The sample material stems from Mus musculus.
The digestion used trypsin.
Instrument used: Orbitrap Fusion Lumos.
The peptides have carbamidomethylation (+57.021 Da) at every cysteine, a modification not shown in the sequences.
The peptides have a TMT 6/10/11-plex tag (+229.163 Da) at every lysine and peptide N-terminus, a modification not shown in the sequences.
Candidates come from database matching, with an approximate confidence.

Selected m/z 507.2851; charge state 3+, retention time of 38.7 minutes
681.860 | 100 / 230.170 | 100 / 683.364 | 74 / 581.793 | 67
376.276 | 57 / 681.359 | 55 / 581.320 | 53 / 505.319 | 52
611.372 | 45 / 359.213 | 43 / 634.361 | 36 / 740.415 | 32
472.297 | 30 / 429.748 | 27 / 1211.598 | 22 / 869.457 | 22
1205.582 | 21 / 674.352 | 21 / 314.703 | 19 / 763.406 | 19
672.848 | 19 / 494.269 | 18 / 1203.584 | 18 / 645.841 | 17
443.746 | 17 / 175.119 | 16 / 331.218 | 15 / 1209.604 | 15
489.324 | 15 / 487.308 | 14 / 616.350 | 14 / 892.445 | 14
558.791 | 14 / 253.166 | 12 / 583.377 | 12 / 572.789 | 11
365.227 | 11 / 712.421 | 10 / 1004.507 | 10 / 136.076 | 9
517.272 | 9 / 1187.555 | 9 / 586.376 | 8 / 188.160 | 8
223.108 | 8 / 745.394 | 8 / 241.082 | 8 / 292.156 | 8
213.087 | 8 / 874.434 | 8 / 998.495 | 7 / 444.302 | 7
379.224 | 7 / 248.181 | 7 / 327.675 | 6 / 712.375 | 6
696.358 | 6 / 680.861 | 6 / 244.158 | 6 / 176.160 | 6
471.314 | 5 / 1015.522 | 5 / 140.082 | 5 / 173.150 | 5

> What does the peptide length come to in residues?
Its length is 8 residues.

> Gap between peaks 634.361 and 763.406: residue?
The gap is 129.045, which matches glutamate (E), residue mass 129.043.

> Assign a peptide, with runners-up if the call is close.
ELREEEEK (0.99)

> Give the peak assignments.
{"230.170": "cleaved tag", "244.158": "y2-H2O++", "253.166": "y2++", "314.703": "b3++", "331.218": "a1+", "359.213": "b1+", "376.276": "y1+", "379.224": "b4++", "443.746": "b5++", "444.302": "a2+", "472.297": "b2+", "487.308": "y2-H2O+", "505.319": "y2+", "572.789": "b7++", "581.320": "y7++", "611.372": "b3-NH3+", "616.350": "y3-H2O+", "634.361": "y3+", "740.415": "b4-NH3+", "745.394": "y4-H2O+", "763.406": "y4+", "869.457": "b5-NH3+", "874.434": "y5-H2O+", "892.445": "y5+", "998.495": "b6-NH3+", "1015.522": "b6+"}

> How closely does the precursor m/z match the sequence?
The theoretical m/z is 507.2838, which gives an error of +2.6 ppm.

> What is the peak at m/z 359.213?
The ion observed at m/z 359.213 is b1+. It represents the first residue (E), charge 1+.

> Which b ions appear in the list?
b1, b2, b3, b4, b5, b6 and b7.

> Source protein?
Zinc finger matrin-type protein 2 (Zmat2, Q9CPW7), residues 148 to 155.